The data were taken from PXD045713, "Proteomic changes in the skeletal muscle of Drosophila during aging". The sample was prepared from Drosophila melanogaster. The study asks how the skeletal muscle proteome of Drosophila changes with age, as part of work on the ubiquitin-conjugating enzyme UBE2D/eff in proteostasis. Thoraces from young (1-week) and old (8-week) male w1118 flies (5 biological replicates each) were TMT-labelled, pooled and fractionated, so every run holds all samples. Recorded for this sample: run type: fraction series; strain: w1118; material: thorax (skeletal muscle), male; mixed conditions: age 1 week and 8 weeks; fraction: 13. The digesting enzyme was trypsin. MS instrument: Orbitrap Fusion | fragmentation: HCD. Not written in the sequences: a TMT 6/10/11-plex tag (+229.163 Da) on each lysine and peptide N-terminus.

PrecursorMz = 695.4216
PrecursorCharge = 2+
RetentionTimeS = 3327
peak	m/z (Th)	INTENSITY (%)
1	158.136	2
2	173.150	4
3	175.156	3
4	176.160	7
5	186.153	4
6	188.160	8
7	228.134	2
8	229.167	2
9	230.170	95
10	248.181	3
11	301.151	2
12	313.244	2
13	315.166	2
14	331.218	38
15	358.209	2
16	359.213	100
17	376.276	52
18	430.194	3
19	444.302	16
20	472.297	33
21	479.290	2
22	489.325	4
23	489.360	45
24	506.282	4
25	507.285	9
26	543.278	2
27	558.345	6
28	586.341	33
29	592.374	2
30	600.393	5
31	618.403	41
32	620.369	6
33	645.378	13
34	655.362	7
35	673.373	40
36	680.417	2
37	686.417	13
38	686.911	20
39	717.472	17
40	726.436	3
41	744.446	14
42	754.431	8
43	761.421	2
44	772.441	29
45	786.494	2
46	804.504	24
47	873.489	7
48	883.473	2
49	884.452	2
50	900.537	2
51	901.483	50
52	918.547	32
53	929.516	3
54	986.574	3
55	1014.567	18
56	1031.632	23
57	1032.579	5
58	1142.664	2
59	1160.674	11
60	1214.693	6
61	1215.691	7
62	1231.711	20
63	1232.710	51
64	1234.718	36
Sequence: EINSVELK
ID confidence: firm
Modified residues: only the fixed ones
Formula: C56[13C]8H110N12[15N]2O19
Calculated monoisotopic mass: 1388.8281 Da
Mass error: +0.4 ppm
Cleavages seen: 7 of 7
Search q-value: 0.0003
Protein's organism: Drosophila melanogaster
Neutral mass: 1388.829 Da
Residues whose order the peaks leave open: none
Assigned peaks:
| m/z | ion |
|---|---|
| 228.13 | int. IN |
| 230.17 | cleaved tag |
| 301.15 | int. NSV |
| 315.17 | int. INS |
| 331.22 | a(1) |
| 359.21 | b(1) |
| 376.28 | y(1) |
| 430.19 | int. NSVE |
| 444.30 | a(2) |
| 472.30 | b(2) |
| 489.36 | y(2) |
| 558.35 | a(3) |
| 586.34 | b(3) |
| 600.39 | y(3)-H2O |
| 618.40 | y(3) |
| 645.38 | a(4) |
| 655.36 | b(4)-H2O |
| 673.37 | b(4) |
| 686.42 | precursor-H2O++ |
| 686.91 | precursor-NH3++ |
| 717.47 | y(4) |
| 744.45 | a(5) |
| 754.43 | b(5)-H2O |
| 772.44 | b(5) |
| 786.49 | y(5)-H2O |
| 804.50 | y(5) |
| 873.49 | a(6) |
| 883.47 | b(6)-H2O |
| 884.45 | b(6)-NH3 |
| 900.54 | y(6)-H2O |
| 901.48 | b(6) |
| 918.55 | y(6) |
| 986.57 | a(7) |
| 1014.57 | b(7) |
| 1031.63 | y(7) |